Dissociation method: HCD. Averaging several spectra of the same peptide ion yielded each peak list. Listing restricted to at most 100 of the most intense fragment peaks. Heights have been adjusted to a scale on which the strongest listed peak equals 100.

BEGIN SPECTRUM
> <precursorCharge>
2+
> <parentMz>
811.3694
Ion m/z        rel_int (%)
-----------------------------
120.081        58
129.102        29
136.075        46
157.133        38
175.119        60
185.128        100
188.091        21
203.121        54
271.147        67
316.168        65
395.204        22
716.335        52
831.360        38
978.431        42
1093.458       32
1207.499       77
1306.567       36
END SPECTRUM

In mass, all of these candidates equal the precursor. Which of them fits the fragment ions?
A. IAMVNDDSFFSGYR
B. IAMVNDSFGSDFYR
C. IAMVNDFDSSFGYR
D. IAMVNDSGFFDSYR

Answer C: IAMVNDFDSSFGYR.

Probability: 0.99
Peak assignments: 175.119 (y1), 395.204 (y3), 716.335 (y6), 831.360 (y7), 978.431 (y8), 1093.458 (y9), 1207.499 (y10), 1306.567 (y11), 185.128 (b2), 316.168 (b3), 157.133 (a2), 120.081 (imm(F)), 136.075 (imm(Y))